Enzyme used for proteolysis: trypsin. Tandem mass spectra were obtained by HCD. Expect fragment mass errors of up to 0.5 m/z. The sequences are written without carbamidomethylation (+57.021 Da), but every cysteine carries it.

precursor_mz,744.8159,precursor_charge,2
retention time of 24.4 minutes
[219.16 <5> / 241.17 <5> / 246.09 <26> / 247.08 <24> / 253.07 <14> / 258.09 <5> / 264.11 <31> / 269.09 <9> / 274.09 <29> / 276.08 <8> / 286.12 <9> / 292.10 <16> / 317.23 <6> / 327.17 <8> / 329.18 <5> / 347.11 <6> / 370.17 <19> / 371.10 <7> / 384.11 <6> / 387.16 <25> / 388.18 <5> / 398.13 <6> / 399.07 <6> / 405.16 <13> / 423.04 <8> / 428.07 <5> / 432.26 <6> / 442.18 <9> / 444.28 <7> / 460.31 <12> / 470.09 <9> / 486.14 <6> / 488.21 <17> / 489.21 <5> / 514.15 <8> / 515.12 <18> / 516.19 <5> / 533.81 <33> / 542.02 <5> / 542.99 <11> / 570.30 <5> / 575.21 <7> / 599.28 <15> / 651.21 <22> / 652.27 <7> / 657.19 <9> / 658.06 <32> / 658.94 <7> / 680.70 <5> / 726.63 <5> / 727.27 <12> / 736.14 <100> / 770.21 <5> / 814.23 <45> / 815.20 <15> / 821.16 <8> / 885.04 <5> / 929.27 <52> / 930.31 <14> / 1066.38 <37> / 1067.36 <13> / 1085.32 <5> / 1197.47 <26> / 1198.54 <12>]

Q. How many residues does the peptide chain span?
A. A total of 11 residues.

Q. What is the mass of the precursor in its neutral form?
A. 1487.617 Da, the result of (m/z minus 1.00728) times 2.

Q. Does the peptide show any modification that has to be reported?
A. No reportable modification.

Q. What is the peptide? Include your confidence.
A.
- QYMHDYYTPDR [0.99]

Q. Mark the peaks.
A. p-H2O²⁺ = 736.14, y7 = 929.27, y6 = 814.23, y8 = 1066.38, y8²⁺ = 533.81, a2 = 264.11, b2-H2O = 274.09, y9 = 1197.47, y3 = 387.16, y5 = 651.21, y3-NH3 = 370.17, y4 = 488.21, b2 = 292.10, y6 M+1 = 815.20, y9²⁺ = 599.28, y7 M+1 = 930.31, b3-H2O = 405.16, y8 M+1 = 1067.36, y9 M+1 = 1198.54, b5-H2O = 657.19, y4-H2O = 470.09, b3 = 423.04, b6-NH3 = 821.16, y5 M+1 = 652.27, y3-NH3 M+1 = 371.10, y4 M+1 = 489.21, y10²⁺ = 680.70, b4-H2O = 542.02, b8-NH3 = 1085.32, y3 M+1 = 388.18

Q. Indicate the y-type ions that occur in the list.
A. y3, y4, y5, y6, y7, y8, y9 and y10.

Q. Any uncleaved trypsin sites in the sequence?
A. Zero missed sites.

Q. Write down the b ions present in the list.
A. b2 and b3.